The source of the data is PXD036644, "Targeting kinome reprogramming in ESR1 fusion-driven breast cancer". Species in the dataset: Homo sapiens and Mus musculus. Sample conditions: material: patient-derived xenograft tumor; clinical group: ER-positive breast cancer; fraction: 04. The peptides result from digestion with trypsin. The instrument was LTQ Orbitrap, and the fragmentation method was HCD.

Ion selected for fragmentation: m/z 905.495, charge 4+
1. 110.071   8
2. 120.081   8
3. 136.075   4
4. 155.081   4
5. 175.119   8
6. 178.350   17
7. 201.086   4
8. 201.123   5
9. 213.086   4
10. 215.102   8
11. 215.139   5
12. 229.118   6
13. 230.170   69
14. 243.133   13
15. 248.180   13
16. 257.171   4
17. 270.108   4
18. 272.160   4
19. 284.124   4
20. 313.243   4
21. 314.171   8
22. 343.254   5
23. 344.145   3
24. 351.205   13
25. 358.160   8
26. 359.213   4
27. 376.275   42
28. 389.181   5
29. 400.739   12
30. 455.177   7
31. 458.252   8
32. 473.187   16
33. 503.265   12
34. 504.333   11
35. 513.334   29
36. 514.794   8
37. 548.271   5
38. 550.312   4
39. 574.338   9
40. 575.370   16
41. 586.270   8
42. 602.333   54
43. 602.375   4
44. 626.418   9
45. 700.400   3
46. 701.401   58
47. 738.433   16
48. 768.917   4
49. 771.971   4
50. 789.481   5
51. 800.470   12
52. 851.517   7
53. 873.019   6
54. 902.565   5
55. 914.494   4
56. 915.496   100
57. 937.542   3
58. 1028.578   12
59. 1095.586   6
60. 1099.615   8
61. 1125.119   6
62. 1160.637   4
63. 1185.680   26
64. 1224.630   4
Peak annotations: y1 +K(+229.16) at 376.275, y2 +H at 513.334, y2(2+) at 257.171, y3 +I at 626.418, y4 +Y at 789.481, y5 +L at 902.565, y8 +PGE at 1185.680, y9(2+) +K(+229.16) at 771.971, y11(2+) +TT at 873.019, y12(2+) +E at 937.542, y16(2+) at 1125.119, y17(2+) +A at 1160.637, b1 +(+229.16)-E at 359.213, b3 +GS at 503.265, b4 +V at 602.333, b5 +V at 701.401, b6 +V at 800.470, b7 +D at 915.496, b8 +L at 1028.578, b9 +A at 1099.615, a4 at 574.338, internal-PG at 155.081, internal-AE at 201.086, internal-DL-28 at 201.123, internal-VD at 215.102, internal-EL-28 at 215.139, internal-DL at 229.118, internal-EL at 243.133, internal-PGE at 284.124, internal-VVD at 314.171, imm. H at 110.071, imm. F at 120.081, imm. Y at 136.075, tag ion at 230.170
Call: (+229.16)-EGSVVVDLAAEAGGNFETTK(+229.16)PGELYIHK(+229.16) (0.99)
Modifications: a TMT 6/10/11-plex tag on the N-terminus, a TMT 6/10/11-plex tag on K20 and a TMT 6/10/11-plex tag on K28; Calculated mass: 3617.9550 Da; Explained intensity: 71%; Bonds covered: 19 of 27; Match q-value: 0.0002; From protein: NAD(P) transhydrogenase, mitochondrial (NNT, Q13423); Species: Homo sapiens; Residues whose order the peaks leave open: G2-S3, A10-E11, G13-F16, P21-E23